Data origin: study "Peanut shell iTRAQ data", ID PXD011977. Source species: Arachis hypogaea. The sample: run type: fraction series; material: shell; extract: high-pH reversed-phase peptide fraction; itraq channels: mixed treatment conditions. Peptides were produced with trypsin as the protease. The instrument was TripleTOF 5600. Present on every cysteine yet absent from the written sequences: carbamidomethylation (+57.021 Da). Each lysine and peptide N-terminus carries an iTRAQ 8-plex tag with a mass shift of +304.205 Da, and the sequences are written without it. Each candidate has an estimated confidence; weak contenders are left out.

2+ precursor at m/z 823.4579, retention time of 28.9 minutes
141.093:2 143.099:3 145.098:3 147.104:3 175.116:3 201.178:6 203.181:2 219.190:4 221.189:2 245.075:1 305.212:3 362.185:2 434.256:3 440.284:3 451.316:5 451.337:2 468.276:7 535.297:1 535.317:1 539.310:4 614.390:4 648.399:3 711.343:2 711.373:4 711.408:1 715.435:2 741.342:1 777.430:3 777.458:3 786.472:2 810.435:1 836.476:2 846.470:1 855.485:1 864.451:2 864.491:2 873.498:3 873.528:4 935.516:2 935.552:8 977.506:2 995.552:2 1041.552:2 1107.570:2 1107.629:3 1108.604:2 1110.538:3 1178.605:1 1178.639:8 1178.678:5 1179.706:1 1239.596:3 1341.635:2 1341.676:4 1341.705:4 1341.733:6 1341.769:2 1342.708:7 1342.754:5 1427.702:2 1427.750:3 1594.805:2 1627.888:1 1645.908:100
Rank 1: YAGDVSSGIIFGR
Probability: 0.90
Mods: only the fixed ones
Chemical formula: C67[13C]7H116N19[15N]O22
Monoisotopic mass: 1644.8778 Da
Cleavages seen: 5 of 12
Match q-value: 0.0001
Neutral mass: 1644.901 Da
Residues the ladder does not order: G3-D4, S6-G12
Peak identities: y1+ (175.116) | y8+ (836.476) | y9+ (935.516) | y11+ (1107.570) | y12+ (1178.605) | b1+ (468.276) | b2+ (539.310) | b4+ (711.373) | b5+ (810.435) | y3-NH3+ (362.185) | a1+ (440.284) | whole tag (305.212)